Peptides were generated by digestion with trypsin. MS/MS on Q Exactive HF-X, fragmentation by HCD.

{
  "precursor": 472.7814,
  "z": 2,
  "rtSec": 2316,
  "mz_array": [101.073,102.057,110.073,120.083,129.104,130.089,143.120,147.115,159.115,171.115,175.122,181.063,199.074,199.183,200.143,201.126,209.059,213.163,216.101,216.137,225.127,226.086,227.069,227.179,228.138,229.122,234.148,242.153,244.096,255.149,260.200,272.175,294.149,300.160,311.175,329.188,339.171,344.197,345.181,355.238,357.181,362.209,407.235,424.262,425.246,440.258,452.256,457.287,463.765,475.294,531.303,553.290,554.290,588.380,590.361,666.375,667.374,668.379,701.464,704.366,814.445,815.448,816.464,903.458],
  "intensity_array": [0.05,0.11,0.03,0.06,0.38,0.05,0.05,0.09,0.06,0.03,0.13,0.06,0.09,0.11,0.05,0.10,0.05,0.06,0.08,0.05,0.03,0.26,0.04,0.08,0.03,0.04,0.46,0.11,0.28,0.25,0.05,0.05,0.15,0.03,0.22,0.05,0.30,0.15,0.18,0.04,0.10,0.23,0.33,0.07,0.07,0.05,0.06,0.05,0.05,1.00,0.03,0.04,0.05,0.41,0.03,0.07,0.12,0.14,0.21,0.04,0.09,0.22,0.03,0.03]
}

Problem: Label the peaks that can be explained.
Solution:
m/z 147.115: y1 +K
m/z 234.148: y2 +S
m/z 362.209: y3 +Q
m/z 475.294: y4 +L
m/z 588.380: y5 +I
m/z 701.464: y6 +L
m/z 244.096: b2 +EN
m/z 357.181: b3 +L
m/z 129.104: y1-H2O
m/z 130.089: y1-NH3
m/z 216.137: y2-H2O
m/z 344.197: y3-H2O
m/z 345.181: y3-NH3
m/z 457.287: y4-H2O
m/z 226.086: b2-H2O
m/z 227.069: b2-NH3
m/z 339.171: b3-H2O
m/z 452.256: b4-H2O
m/z 102.057: a1
m/z 216.101: a2
m/z 329.188: a3
m/z 199.183: internal LI-CO
m/z 200.143: internal NL-CO
m/z 227.179: internal LI
m/z 228.138: internal NL
m/z 242.153: internal LQ
m/z 355.238: internal ILQ
m/z 101.073: immonium Q

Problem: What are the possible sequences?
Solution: ENLILQSK
Certainty: 0.99

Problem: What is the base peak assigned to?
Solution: The peak at m/z 475.294 is assigned to y4, which represents the last 4 residues (LQSK), charge 1+.

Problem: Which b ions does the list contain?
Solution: b2 and b3.

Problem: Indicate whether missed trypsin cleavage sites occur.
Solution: Zero.

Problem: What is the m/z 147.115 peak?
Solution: The peak at m/z 147.115 is y1: the last residue (K), charge 1+.